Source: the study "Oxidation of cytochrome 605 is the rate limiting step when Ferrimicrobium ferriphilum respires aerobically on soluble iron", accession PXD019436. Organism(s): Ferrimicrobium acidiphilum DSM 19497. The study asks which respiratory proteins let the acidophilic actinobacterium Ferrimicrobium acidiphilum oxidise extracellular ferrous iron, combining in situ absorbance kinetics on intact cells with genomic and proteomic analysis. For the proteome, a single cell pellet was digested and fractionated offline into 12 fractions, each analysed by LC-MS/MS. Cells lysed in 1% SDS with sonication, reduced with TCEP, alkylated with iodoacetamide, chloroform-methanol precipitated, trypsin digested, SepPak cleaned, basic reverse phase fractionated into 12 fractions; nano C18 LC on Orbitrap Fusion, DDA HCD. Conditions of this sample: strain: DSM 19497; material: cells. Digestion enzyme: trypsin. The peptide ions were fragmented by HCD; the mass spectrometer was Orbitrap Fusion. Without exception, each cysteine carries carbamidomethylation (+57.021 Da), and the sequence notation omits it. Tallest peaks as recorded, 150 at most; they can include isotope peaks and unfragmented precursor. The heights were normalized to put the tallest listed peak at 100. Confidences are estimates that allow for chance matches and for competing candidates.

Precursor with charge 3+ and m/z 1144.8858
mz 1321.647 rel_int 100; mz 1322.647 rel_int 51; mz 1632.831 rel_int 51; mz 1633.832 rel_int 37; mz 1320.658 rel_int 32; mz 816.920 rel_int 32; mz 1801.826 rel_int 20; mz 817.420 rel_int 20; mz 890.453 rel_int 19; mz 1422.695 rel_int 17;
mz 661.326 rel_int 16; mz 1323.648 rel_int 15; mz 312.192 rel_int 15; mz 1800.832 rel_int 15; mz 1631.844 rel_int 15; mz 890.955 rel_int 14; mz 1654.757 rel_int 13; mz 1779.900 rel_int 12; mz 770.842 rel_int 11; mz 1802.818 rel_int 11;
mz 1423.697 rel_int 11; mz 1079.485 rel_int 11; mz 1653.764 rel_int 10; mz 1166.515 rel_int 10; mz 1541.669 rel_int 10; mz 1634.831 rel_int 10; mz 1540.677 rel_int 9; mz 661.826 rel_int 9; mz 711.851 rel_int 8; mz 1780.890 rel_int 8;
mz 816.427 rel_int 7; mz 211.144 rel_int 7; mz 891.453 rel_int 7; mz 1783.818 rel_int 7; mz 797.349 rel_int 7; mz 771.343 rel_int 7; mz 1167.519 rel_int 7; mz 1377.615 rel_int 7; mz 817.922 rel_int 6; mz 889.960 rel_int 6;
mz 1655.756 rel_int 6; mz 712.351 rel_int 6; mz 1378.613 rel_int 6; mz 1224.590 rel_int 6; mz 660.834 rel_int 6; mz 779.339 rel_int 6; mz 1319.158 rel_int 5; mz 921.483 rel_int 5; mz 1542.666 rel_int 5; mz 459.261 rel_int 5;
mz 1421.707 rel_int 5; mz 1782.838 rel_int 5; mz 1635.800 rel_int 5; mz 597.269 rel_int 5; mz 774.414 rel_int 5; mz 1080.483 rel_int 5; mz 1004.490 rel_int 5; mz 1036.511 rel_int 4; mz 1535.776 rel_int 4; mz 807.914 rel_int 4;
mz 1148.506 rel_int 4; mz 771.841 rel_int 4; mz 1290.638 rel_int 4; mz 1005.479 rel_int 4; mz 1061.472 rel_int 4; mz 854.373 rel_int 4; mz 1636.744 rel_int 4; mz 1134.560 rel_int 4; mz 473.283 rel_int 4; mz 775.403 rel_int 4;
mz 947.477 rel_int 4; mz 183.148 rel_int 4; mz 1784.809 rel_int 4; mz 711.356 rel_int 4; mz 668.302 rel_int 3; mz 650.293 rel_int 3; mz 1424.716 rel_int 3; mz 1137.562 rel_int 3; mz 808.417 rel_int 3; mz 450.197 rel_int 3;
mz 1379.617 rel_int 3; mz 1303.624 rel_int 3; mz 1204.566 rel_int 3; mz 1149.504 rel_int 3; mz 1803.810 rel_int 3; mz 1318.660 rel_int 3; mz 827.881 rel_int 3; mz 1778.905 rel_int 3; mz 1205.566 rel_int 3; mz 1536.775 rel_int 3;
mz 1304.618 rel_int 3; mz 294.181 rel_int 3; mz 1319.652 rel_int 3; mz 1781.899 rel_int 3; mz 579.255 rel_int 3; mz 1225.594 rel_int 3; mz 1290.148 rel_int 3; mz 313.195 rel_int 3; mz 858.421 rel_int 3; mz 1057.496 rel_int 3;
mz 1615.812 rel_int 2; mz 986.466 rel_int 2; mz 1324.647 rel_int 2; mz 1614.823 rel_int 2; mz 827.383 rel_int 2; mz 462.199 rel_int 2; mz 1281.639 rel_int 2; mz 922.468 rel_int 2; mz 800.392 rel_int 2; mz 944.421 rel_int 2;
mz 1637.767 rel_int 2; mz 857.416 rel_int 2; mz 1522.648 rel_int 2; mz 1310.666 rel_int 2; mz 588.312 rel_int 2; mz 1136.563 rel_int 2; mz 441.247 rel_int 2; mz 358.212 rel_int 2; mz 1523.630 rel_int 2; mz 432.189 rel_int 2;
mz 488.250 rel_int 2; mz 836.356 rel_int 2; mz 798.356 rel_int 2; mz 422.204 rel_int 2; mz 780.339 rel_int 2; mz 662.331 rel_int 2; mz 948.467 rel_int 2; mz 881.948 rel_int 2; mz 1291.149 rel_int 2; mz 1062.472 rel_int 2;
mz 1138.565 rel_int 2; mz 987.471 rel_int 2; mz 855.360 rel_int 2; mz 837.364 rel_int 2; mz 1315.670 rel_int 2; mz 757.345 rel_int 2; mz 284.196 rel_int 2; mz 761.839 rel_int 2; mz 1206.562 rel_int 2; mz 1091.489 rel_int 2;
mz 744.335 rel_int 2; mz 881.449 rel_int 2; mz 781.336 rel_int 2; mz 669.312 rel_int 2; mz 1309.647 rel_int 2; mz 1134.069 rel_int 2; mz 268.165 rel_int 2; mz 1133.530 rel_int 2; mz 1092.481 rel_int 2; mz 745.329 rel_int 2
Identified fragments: 473.283 y_4, 588.312 y_5, 774.414 y_7, 921.483 y_8, 1036.511 y_9, 1137.562 y_10, 1224.590 y_11, 1321.647 y_12, 661.326 y_12^2, 1422.695 y_13, 711.851 y_13^2, 1535.776 y_14, 1632.831 y_15, 816.920 y_15^2, 1779.900 y_16, 890.453 y_16^2, 1134.069 y_20^2, 1290.148 y_24^2, 1318.660 y_25^2, 450.197 b_5, 597.269 b_6, 668.302 b_7, 797.349 b_8, 854.373 b_9, 1079.485 b_12, 1166.515 b_13, 1377.615 b_15, 1540.677 b_16, 1653.764 b_17, 1800.832 b_18, 1303.624 y_12-H2O, 1614.823 y_15-H2O, 807.914 y_15-H2O^2, 881.449 y_16-H2O^2, 1281.639 y_24-NH3^2, 1309.647 y_25-H2O^2, 432.189 b_5-H2O, 579.255 b_6-H2O, 650.293 b_7-H2O, 779.339 b_8-H2O, 836.356 b_9-H2O, 1061.472 b_12-H2O, 1148.506 b_13-H2O, 1636.744 b_17-NH3, 1783.818 b_18-NH3, 422.204 a_5, 183.148 internal PL-CO, 211.144 internal PL, 294.181 internal PLT-H2O, 312.192 internal PLT, 358.212 internal IFP, 459.261 internal FPLT, 462.199 internal SPNY, 488.250 internal PNYI, 313.195 internal PLT iso1, 661.826 y_12^2 iso1, 662.331 y_12^2 iso2, 669.312 b_7 iso1, 712.351 y_13^2 iso1, 780.339 b_8-H2O iso1, 781.336 b_8-H2O iso2, 798.356 b_8 iso1, 808.417 y_15-H2O^2 iso1, 817.420 y_15^2 iso1, 817.922 y_15^2 iso2, 837.364 b_9-H2O iso1, 881.948 y_16-H2O^2 iso1, 890.955 y_16^2 iso1, 891.453 y_16^2 iso2, 1062.472 b_12-H2O iso1, 1080.483 b_12 iso1, 1138.565 y_10 iso1, 1149.504 b_13-H2O iso1, 1167.519 b_13 iso1, 1225.594 y_11 iso1, 1290.638 y_24^2 iso1, 1291.149 y_24^2 iso2, 1304.618 y_12-H2O iso1, 1319.158 y_25^2 iso1, 1319.652 y_25^2 iso2, 1322.647 y_12 iso1, 1323.648 y_12 iso2, 1324.647 y_12 iso3, 1378.613 b_15 iso1, 1379.617 b_15 iso2, 1423.697 y_13 iso1, 1536.775 y_14 iso1, 1541.669 b_16 iso1, 1542.666 b_16 iso2, 1633.832 y_15 iso1, 1634.831 y_15 iso2, 1654.757 b_17 iso1, 1655.756 b_17 iso2, 1780.890 y_16 iso1, 1781.899 y_16 iso2, 1784.809 b_18-NH3 iso1, 1801.826 b_18 iso1, 1802.818 b_18 iso2, 1803.810 b_18 iso3
Candidates, best first:
1. GGTAYFAEGPGASPNYIFPLTPSTN[Deamidated]FSVDNLAR [0.98]
Modified residues: deamidation on N25
Calculated monoisotopic mass: 3431.6310 Da
Precursor error: +1.3 ppm
Matched intensity: 80%
Cleavages seen: 21 of 32
Neutral mass: 3431.636 Da
Order not shown by the fragments: G1-Y5, P10-A12, P14-N15, S27-V28, N30-R33